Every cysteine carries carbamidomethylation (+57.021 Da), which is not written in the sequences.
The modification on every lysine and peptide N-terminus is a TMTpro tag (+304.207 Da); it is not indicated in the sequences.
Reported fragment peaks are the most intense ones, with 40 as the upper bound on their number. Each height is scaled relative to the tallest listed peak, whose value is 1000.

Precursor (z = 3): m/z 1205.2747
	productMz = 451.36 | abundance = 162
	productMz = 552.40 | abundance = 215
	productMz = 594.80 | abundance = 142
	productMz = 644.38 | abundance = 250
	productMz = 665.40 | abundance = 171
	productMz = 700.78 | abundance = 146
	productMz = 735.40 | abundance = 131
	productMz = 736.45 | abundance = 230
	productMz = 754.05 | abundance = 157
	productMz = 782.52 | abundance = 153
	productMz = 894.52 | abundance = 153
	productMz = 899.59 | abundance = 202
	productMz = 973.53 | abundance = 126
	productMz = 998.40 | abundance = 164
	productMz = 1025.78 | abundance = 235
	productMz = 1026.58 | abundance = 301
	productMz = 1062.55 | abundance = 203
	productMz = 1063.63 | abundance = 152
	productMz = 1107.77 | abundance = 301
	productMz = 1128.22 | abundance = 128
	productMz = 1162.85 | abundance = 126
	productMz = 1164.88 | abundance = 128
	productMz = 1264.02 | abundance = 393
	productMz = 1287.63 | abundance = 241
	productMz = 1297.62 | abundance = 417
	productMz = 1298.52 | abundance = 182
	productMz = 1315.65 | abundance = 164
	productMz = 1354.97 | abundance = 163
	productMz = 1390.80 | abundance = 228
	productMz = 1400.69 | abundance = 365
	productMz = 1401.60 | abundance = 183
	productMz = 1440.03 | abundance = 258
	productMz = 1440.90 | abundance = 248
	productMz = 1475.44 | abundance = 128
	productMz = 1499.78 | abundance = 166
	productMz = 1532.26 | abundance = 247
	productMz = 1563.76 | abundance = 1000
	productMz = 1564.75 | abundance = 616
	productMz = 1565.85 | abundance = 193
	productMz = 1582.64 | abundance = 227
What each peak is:
m/z 451.36: y1
m/z 552.40: y2
m/z 665.40: y3
m/z 736.45: y4
m/z 899.59: y5
m/z 1062.55: y6
m/z 1107.77: y16 2+
m/z 594.80: b7 2+
m/z 1287.63: b8
m/z 644.38: b8 2+
m/z 1400.69: b9
m/z 1563.76: b10
m/z 782.52: b10 2+
m/z 1440.03: b21 2+
m/z 1475.44: b22 2+
m/z 1063.63: y6 iso1
m/z 1401.60: b9 iso1
m/z 1564.75: b10 iso1
Peptide: EPSM[+15.9949]MEYVLYPLDLYNDSAYYALTK - 50%; or EPSMM[+15.9949]EYVLYPLDLYNDSAYYALTK - 40%
Protein match: Cytoplasmic FMR1-interacting protein 2 (CYFIP2, Q96F07)
Observed mass: 3612.802 Da

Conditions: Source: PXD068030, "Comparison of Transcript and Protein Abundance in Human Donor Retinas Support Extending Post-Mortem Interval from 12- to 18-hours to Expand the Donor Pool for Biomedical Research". Taxon: Homo sapiens. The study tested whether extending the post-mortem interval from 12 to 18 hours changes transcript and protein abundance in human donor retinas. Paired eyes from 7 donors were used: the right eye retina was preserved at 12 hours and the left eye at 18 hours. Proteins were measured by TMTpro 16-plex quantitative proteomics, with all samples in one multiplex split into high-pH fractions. Sample details: material: retina (macular punch inferior to fovea); mixed in multiplex: post-mortem interval 12 h and 18 h, 7 donors; fraction: high pH fraction 29% acetonitrile. Proteins were cut into peptides with trypsin. Spectra were recorded on Orbitrap Eclipse using CID fragmentation. Expect fragment mass errors of up to 0.5 m/z.